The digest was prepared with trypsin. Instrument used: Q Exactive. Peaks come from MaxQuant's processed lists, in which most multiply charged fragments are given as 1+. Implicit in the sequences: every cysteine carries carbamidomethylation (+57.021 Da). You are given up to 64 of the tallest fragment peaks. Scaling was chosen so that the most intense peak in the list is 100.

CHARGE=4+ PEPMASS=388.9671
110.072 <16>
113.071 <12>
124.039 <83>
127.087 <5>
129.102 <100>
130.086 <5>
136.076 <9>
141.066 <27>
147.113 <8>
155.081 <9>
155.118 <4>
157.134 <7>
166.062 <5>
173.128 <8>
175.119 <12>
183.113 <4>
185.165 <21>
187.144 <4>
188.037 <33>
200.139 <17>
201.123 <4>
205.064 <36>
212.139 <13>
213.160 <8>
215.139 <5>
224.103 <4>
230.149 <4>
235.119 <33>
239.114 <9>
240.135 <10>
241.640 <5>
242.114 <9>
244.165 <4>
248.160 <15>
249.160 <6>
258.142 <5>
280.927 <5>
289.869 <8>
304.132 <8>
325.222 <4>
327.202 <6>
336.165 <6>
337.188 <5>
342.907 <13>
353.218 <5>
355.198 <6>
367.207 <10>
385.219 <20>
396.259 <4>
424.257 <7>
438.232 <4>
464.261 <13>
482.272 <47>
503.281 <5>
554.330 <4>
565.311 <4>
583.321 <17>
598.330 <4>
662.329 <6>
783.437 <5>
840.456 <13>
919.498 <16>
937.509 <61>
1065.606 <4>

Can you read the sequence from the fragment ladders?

The 4+ precursor ion, m/z 388.9671, has neutral mass 1551.839 Da.

y ions read from the C-terminal end; the starting point is water plus a proton (19.018):
y1 147.113: +128.095 = K
y2 248.160: +101.047 = T
y3 385.219: +137.059 = H
y4 482.272: +97.053 = P
y5 583.321: +101.049 = T
y7 783.437: +200.116 = a gap, perhaps L/I + S, or T + V
y8 840.456: +57.019 = G
y9 937.509: +97.053 = P
y10 1065.606: +128.097 = K
From the final y ion to the full peptide (MH+): 487.24 = a stretch of undetermined residues

Beginning at a proton (1.007), read the b ions from the N-terminus:
b2 205.064: +204.057 = a gap, perhaps G + M(+15.99)
b3 304.132: +99.068 = V

Between the cleavages of b 304.132 and y 1065.606, by the precursor mass: 184.12 = a gap, perhaps A + L/I

Combined: [204.057 Da]V[184.12 Da]KPG[200.116 Da]TPHTK. These steps give only the mass of each gap.

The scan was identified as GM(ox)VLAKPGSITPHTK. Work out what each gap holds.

204.057 = GM(ox) (calculated 204.057)
184.12 = LA (calculated 184.121)
200.116 = SI (calculated 200.116)
The peptide's calculated mass is 1551.844 Da.

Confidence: confident, 99%
Ions assigned: 147.11 is y1 +K, 248.16 is y2 +T, 385.22 is y3 +H, 482.27 is y4 +P, 241.64 is y4++, 583.32 is y5 +T, 783.44 is y7 +SI, 840.46 is y8 +G, 937.51 is y9 +P, 1065.61 is y10 +K, 205.06 is b2 +GM(ox), 304.13 is b3 +V, 129.10 is y1-H2O, 130.09 is y1-NH3, 230.15 is y2-H2O, 367.21 is y3-H2O, 464.26 is y4-H2O, 565.31 is y5-H2O, 919.50 is y9-H2O, 141.07 is b2-CH4SO, 240.14 is b3-CH4SO, 353.22 is b4-CH4SO, 424.26 is b5-CH4SO, 224.10 is internal PGS-H2O, 242.11 is internal PGS, 336.17 is internal TPH, 355.20 is internal PGSI, 110.07 is immonium H